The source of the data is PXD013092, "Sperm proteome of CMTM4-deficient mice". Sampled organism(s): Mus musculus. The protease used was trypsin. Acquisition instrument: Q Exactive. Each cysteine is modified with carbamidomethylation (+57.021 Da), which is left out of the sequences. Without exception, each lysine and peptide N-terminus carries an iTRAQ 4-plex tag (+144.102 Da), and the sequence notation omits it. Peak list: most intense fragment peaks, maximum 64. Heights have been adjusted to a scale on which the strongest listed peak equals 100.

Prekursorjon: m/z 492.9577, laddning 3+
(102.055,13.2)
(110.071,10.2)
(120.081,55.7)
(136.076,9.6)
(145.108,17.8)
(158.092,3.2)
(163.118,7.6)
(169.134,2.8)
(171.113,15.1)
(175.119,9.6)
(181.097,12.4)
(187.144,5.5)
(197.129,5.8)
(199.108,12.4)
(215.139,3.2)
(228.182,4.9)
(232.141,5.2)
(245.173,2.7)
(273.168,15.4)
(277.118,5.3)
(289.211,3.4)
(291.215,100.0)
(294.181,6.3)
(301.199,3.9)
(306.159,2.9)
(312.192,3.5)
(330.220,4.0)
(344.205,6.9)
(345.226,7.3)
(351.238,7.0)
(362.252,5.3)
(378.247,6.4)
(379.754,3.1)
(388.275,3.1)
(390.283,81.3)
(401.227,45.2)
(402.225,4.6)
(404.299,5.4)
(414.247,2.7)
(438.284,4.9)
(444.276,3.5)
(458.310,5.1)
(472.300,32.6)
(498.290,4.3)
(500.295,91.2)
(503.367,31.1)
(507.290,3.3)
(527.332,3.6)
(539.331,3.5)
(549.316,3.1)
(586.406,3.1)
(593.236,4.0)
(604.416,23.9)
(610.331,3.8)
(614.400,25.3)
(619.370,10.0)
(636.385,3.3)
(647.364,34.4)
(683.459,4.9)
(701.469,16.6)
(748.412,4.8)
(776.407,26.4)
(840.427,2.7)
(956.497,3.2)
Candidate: QAGVFEPTIVK
Estimated confidence: 0.99
Modifications: only the fixed ones
Calculated mass: 1475.8591 Da
Bonds covered: 10 of 10
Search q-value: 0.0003
Species: Mus musculus
Observed mass: 1475.851 Da
Ions assigned:
E immonium: 102.055
F immonium: 120.081
intact tag: 145.108
int. PT-CO: 171.113
int. PT-H2O: 181.097
int. TI-CO: 187.144
int. TI-H2O: 197.129
int. PT: 199.108
int. TI: 215.139
a1: 245.173
b1: 273.168
int. FE: 277.118
y1: 291.215
int. PTI-H2O: 294.181
int. PTI: 312.192
b2: 344.205
y5++: 351.238
y2: 390.283
b3: 401.227
a4: 472.300
b4: 500.295
y3: 503.367
y4-H2O: 586.406
y4: 604.416
a5: 619.370
b5: 647.364
y5-H2O: 683.459
y5: 701.469
a6: 748.412
b6: 776.407
b8-H2O: 956.497